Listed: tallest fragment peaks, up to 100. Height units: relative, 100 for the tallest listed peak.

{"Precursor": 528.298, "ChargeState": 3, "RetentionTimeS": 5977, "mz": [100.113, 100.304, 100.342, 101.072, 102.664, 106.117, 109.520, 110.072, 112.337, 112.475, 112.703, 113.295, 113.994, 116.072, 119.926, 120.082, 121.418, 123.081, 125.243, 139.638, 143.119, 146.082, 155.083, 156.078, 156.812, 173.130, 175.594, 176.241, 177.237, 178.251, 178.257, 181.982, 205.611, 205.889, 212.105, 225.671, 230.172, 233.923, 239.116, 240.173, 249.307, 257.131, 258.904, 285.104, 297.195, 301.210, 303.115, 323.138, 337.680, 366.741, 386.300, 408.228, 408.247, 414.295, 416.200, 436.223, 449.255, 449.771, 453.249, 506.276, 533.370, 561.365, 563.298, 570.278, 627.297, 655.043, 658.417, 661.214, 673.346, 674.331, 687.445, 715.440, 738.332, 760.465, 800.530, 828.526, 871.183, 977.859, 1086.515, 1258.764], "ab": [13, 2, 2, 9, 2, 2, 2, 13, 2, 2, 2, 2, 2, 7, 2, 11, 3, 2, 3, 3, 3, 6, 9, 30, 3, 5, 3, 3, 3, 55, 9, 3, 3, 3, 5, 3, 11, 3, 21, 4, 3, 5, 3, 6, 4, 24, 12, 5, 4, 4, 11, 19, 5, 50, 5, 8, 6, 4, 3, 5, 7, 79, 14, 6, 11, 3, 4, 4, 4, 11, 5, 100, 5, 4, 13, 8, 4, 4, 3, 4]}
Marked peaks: 101.072 (immonium Q), 110.072 (immonium H), 120.082 (immonium F), 155.083 (PG internal), 156.078 (y1), 212.105 (GGP internal), 230.172 (tag ion), 239.116 (y2-CH4SO), 257.131 (y4²⁺), 285.104 (y2-H2O), 301.210 (b1), 303.115 (y2), 386.300 (a2), 414.295 (b2), 416.200 (y3), 449.255 (y4-CH4SO), 453.249 (PGIQG internal), 506.276 (y5-CH4SO), 533.370 (a3), 561.365 (b3), 563.298 (y6-CH4SO), 570.278 (y5), 627.297 (y6), 658.417 (b4), 687.445 (a5), 715.440 (b5), 738.332 (y7-NH3), 800.530 (a6), 828.526 (b6)
Rank 1: [+229.1629]-AIFPGIQGGPLM[+15.9949]H - 99%
Chemical formula: C70[13C]4H116N17[15N]O18S
Bonds covered: 12 of 12
Taxon: Desulfitobacterium hafniense
Precursor neutral mass: 1581.872 Da

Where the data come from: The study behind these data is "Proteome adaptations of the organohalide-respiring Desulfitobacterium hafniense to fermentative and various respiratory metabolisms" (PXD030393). Species of origin: Desulfitobacterium hafniense DCB-2. The sample: strain: DCB-2; material: cells; extract: OFF-Gel peptide fraction; fraction: 10. Cleaved with trypsin. Spectra were recorded on Orbitrap Fusion Lumos using HCD fragmentation.